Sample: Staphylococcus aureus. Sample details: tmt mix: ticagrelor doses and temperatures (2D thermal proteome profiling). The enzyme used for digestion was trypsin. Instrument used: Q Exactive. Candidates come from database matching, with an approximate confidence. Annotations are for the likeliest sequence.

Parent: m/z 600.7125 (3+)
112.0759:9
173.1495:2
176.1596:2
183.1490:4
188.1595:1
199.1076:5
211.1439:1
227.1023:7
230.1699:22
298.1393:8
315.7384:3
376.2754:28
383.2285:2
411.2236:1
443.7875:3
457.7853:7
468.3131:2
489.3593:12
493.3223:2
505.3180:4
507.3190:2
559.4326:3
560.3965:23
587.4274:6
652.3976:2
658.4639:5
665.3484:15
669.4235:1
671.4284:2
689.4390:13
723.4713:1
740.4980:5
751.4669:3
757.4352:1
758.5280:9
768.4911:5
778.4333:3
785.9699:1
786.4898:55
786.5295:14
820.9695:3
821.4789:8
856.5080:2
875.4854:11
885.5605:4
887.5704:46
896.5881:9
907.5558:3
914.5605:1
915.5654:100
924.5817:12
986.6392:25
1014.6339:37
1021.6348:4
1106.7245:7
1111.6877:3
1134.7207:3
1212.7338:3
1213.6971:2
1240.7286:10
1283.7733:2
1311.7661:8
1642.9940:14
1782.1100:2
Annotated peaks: 376.2754 is y1 +K(+229.16), 489.3593 is y2 +I, 560.3965 is y3 +A, 689.4390 is y4 +E, 786.4898 is y5 +P, 885.5605 is y6 +V, 1213.6971 is y9 +AQE, 587.4274 is b1 +(+229.16)-K(+229.16), 658.4639 is b2 +A, 786.5295 is b3 +Q, 915.5654 is b4 +E, 1014.6339 is b5 +V, 1111.6877 is b6 +P, 1240.7286 is b7 +E, 1311.7661 is b8 +A, 671.4284 is y4-H2O, 559.4326 is a1, 758.5280 is a3, 887.5704 is a4, 986.6392 is a5, 1212.7338 is a7, 1283.7733 is a8, 199.1076 is internal-PE-CO, 227.1023 is internal-PE, 298.1393 is internal-PEA, 411.2236 is internal-PEAI, 230.1699 is cleaved tag
Candidates, best first:
#1 (+229.16)-K(+229.16)AQEVPEAIK(+229.16), 99%
Modified residues: a TMT 6/10/11-plex tag on the N-terminus, a TMT 6/10/11-plex tag on K1 and a TMT 6/10/11-plex tag on K10 | Molecular formula: C73[13C]12H145N16[15N]3O22 | Calculated mass: 1799.1125 Da | Mass error: +1.7 ppm | Matched intensity: 74% | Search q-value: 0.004 | Taxon: Staphylococcus aureus | Measured neutral mass: 1799.116 Da | Cleavage: one end was not made by the enzyme | Stretches of unproven order: none